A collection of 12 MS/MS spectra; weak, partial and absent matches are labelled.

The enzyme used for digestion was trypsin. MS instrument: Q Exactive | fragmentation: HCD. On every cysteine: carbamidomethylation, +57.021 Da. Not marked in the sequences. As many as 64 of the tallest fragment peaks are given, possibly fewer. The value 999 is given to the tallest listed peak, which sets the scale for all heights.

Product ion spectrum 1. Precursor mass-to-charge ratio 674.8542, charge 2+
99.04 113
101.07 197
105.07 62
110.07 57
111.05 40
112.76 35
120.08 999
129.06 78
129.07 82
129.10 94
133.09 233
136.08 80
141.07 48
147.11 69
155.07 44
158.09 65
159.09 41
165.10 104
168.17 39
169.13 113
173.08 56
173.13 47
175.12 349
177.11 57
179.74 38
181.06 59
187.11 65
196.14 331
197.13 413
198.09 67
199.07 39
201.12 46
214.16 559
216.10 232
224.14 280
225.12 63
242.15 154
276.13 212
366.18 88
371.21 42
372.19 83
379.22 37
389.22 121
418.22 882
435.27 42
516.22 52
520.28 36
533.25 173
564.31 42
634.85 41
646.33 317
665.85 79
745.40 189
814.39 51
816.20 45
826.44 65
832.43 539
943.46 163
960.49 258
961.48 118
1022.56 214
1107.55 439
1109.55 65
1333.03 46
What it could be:
* QLFQSVLDGWR - 99%
Error: +0.2 ppm
Peak assignments:
120.08 F immonium
418.22 y_3
214.16 a_2
832.43 y_7
1107.55 y_9
175.12 y_1
646.33 y_5
224.14 b_2-H2O
960.49 y_8
216.10 int QS
276.13 int FQ
101.07 a_1
745.40 y_6
533.25 y_4
943.46 y_8-NH3
242.15 b_2
389.22 b_3
372.19 b_3-NH3
665.85 prec-H2O++
198.09 int QS-H2O
187.11 int SV
158.09 y_1-NH3
225.12 b_2-NH3
516.22 y_4-NH3
371.21 b_3-H2O
159.09 W immonium

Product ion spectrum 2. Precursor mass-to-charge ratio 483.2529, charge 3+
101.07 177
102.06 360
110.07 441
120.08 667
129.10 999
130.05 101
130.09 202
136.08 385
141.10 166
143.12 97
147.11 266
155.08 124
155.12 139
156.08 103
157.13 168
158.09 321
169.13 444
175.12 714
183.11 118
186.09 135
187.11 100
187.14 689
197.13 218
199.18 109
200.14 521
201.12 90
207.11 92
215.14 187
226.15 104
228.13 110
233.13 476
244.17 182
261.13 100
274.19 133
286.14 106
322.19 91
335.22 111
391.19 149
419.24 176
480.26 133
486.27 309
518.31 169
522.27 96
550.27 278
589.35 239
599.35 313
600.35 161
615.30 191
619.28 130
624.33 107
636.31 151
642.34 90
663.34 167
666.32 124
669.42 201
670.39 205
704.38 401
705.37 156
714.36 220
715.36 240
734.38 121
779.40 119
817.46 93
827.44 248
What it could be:
* KLDEEVALEM[Oxidation]VR - 90%
Error: -1.4 ppm
Peak assignments:
175.12 y_1
102.06 E immonium
158.09 y_1-NH3
599.35 y_5-CH4SO
486.27 y_4-CH4SO
550.27 y_4
714.36 b_6
670.39 y_6-CH4SO
615.30 b_5
663.34 y_5
274.19 y_2
734.38 y_6

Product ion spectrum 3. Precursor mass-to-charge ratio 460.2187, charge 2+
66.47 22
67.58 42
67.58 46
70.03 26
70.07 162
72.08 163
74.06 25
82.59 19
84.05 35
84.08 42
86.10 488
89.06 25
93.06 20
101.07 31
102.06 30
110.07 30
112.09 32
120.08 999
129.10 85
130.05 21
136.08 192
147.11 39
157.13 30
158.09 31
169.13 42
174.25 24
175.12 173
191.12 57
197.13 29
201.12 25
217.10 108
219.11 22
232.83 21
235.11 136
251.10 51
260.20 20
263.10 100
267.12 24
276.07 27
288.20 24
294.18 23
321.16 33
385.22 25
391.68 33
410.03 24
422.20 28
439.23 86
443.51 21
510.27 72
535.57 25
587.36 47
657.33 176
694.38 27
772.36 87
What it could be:
* FDFATYR - 98%
Error: -0.8 ppm
Peak assignments:
120.08 F immonium
136.08 Y immonium
657.33 y_5
175.12 y_1
235.11 a_2
263.10 b_2
772.36 y_6
439.23 y_3
510.27 y_4
191.12 int FA-CO
321.16 y_2-NH3
112.09 R-NH3 immonium
158.09 y_1-NH3
422.20 y_3-NH3
74.06 T immonium
219.11 int FA

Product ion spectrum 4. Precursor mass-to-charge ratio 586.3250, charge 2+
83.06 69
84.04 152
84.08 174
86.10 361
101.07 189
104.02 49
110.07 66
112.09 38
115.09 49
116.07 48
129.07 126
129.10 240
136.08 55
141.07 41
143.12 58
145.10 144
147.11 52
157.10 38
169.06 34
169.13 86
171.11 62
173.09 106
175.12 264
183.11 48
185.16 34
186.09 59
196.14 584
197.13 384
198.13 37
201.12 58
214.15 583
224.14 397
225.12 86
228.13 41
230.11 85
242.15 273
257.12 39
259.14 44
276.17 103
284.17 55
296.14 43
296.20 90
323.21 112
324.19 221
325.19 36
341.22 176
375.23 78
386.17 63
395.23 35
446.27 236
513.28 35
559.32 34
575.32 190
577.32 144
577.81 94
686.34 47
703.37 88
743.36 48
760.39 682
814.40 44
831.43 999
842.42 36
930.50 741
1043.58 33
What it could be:
* QLVAGQEAVTR - 99%
Error: -0.2 ppm
Peak assignments:
831.43 y_8
930.50 y_9
760.39 y_7
214.15 a_2
224.14 b_2-H2O
86.10 L/I immonium
242.15 b_2
175.12 y_1
446.27 y_4
324.19 b_3-NH3
575.32 y_5
101.07 a_1
341.22 b_3
84.04 E-H2O immonium
577.32 prec-H2O++
129.07 int AG
323.21 b_3-H2O
276.17 y_2
577.81 prec-NH3++
703.37 y_6
225.12 b_2-NH3
375.23 y_3
386.17 int AGQE
171.11 int VA
186.09 int GQ
143.12 int VA-CO
201.12 int VT
743.36 y_7-NH3
183.11 int VT-H2O
259.14 y_2-NH3
814.40 y_8-NH3
228.13 int VAG
257.12 int AGQ
112.09 R-NH3 immonium
395.23 b_4-NH3
1043.58 y_10

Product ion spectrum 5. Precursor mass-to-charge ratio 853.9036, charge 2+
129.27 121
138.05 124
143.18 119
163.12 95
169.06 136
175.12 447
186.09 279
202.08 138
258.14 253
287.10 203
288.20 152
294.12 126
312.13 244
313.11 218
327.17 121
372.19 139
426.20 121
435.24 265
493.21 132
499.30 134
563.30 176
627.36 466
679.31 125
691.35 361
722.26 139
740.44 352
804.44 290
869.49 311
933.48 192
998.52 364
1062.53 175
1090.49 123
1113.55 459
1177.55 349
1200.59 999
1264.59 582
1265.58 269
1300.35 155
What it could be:
* ANSGLSDEEIQQM[Oxidation]IR - 99%
Error: -0.9 ppm
Peak assignments:
1200.59 y_10-CH4SO
1264.59 y_10
627.36 y_5-CH4SO
1113.55 y_9-CH4SO
175.12 y_1
998.52 y_8-CH4SO
691.35 y_5
740.44 y_6-CH4SO
1177.55 y_9
869.49 y_7-CH4SO
804.44 y_6
186.09 b_2
435.24 y_3
258.14 int SGL
312.13 b_4-H2O
313.11 b_4-NH3
933.48 y_7
563.30 y_4
1062.53 y_8
288.20 y_2
202.08 int NS
169.06 b_2-NH3
499.30 y_4-CH4SO
426.20 b_5-NH3

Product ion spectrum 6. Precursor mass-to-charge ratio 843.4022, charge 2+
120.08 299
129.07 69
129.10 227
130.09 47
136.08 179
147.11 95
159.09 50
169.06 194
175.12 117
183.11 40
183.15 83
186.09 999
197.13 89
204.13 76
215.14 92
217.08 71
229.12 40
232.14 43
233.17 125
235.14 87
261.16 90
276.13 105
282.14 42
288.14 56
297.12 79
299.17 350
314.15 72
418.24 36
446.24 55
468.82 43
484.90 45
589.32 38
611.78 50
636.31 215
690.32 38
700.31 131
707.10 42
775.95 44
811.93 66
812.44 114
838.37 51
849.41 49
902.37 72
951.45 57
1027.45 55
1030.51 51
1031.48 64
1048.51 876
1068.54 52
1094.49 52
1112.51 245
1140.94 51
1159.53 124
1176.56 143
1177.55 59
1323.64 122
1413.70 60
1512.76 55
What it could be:
* GQLFQPLSDNYTM[Oxidation]R - 99%
Error: +1.2 ppm
Peak assignments:
186.09 b_2
1048.51 y_9-CH4SO
299.17 b_3
120.08 F immonium
1112.51 y_9
636.31 y_5-CH4SO
169.06 b_2-NH3
136.08 Y immonium
1176.56 y_10-CH4SO
700.31 y_5
1323.64 y_11-CH4SO
175.12 y_1
902.37 y_7
951.45 y_8-CH4SO
446.24 b_4
1094.49 y_9-H2O
838.37 y_7-CH4SO
611.78 y_10-H2O++
282.14 b_3-NH3
418.24 a_4

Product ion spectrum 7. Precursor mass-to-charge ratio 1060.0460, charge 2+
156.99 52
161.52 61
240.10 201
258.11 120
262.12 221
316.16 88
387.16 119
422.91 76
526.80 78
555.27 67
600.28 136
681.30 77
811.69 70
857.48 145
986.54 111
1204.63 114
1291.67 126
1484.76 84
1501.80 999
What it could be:
* EQFNVPLSAFEGIQEALAR - 90%
Error: +1.4 ppm
Peak assignments:
1501.80 y_14
262.12 int FN
240.10 b_2-H2O
857.48 y_8
600.28 b_5-H2O
1291.67 y_12
258.11 b_2
387.16 b_3-H2O
1204.63 y_11
986.54 y_9
1484.76 y_14-NH3

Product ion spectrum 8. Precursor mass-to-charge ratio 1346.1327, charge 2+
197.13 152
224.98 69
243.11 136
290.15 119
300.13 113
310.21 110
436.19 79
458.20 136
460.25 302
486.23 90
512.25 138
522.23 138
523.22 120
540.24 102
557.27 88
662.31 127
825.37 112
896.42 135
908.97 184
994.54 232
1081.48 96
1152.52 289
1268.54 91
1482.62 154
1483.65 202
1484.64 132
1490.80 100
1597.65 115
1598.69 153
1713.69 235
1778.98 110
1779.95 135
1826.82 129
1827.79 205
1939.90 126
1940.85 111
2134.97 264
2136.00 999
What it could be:
* ASNQGVPVILDDQSDAGQAYSDAVDR - 90%
Error: +3.3 ppm
Peak assignments:
460.25 y_4
1152.52 y_11
2134.97 y_20
1482.62 y_14
458.20 b_5
896.42 y_8
662.31 y_6
290.15 y_2
1597.65 y_15
300.13 int NQG
825.37 y_7
310.21 int PVI
540.24 b_6-NH3
1081.48 y_10
557.27 b_6

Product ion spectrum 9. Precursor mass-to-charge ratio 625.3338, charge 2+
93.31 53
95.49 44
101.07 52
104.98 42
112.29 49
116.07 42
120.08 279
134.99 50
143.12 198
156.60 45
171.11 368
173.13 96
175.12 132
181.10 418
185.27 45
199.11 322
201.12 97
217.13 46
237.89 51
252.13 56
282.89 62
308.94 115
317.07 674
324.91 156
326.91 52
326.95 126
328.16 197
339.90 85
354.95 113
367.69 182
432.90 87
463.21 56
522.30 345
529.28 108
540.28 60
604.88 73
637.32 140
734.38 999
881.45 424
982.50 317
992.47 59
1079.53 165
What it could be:
* VAPTFPDSIFR - 99%
Error: +2.2 ppm
Peak assignments:
734.38 y_6
881.45 y_7
181.10 int PT-H2O
171.11 b_2
522.30 y_4
199.11 int PT
982.50 y_8
120.08 F immonium
143.12 a_2
367.69 y_6++
1079.53 y_9
637.32 y_5
175.12 y_1
201.12 int SI
173.13 int SI-CO
540.28 y_9++
463.21 int DSIF

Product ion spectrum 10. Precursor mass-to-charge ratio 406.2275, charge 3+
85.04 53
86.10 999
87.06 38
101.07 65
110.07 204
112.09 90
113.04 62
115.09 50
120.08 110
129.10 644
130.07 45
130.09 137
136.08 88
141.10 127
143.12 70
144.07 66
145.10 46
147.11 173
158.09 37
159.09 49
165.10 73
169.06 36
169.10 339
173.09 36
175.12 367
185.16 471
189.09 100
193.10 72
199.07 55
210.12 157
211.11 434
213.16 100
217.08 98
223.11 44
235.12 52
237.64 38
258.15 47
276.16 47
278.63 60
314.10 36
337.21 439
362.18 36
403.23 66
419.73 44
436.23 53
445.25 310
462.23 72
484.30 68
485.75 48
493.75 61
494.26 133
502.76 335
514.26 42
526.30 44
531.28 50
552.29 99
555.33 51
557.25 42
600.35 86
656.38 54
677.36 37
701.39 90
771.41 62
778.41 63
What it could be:
* LVDTDTAAVRR - 99%
Error: +2.9 ppm
Peak assignments:
86.10 L/I immonium
185.16 a_2
337.21 y_6++
175.12 y_1
502.76 y_9++
445.25 y_8++
213.16 b_2
189.09 int DT-CO
552.29 y_10++
217.08 int DT
112.09 R-NH3 immonium
484.30 y_4-NH3
771.41 y_7-NH3
493.75 y_9-H2O++
199.07 int DT-H2O
656.38 y_6-NH3
555.33 y_5-NH3
145.10 int TA-CO
158.09 y_1-NH3
173.09 int TA

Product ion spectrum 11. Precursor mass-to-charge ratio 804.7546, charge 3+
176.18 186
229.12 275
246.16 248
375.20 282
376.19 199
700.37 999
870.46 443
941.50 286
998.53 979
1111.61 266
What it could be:
* EVFLIEEPMAAAIGAGLPVEEAR - 90%
Error: +0.5 ppm
Peak assignments:
700.37 y_6
998.53 y_10
870.46 y_8
941.50 y_9
375.20 y_3
229.12 b_2
1111.61 y_11
246.16 y_2
376.19 b_3

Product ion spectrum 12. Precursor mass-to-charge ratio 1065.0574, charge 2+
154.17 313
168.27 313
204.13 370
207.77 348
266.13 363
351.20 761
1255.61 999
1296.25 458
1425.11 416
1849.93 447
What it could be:
* LWSIEHFDVQPDVIVFGK - 60%
* another sequence or form - 40%
Peak assignments:
1255.61 b_10
351.20 y_3
204.13 y_2